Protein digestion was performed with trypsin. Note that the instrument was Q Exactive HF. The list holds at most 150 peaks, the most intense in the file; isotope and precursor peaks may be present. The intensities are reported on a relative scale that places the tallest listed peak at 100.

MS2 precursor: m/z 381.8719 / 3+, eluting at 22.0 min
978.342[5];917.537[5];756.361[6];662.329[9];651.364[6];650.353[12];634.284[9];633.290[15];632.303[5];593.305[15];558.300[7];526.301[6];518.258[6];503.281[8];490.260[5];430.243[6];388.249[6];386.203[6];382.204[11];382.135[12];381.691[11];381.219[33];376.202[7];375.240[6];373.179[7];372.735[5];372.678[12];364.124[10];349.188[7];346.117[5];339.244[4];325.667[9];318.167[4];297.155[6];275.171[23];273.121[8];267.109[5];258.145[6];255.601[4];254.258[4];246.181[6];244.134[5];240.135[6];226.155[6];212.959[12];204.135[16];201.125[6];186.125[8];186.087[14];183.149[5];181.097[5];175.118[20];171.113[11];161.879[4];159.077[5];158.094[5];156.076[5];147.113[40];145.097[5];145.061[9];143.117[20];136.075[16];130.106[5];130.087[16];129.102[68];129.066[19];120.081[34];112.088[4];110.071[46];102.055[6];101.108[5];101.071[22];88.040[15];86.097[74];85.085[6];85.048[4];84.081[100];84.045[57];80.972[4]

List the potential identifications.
{"KPGVSGDDLAGK": "99%"}

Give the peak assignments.
147.113 y1+, 204.135 y2+, 275.171 y3+, 388.249 y4+, 503.281 y5+, 226.155 b2+, 526.301 b6+, 756.361 b8+, 129.102 y1-H2O+, 130.087 y1-NH3+, 186.125 y2-H2O+, 258.145 y3-NH3+, 372.678 y8-H2O++, 101.108 a1+, 376.202 prec-NH3+++, 84.081 immonium K-NH3, 86.097 immonium L/I, 88.040 immonium D, 85.085 immonium K-NH3 M+1, 130.106 y1-H2O+ M+1, 373.179 y8-H2O++ M+1

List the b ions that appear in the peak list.
b2, b6 and b8.

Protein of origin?
Protein kinase C delta type (PRKCD, A0JN97), residues 318 to 329.

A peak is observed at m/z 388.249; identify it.
You are looking at y4+ at m/z 388.249, which corresponds to the last 4 residues (LAGK), charge 1+.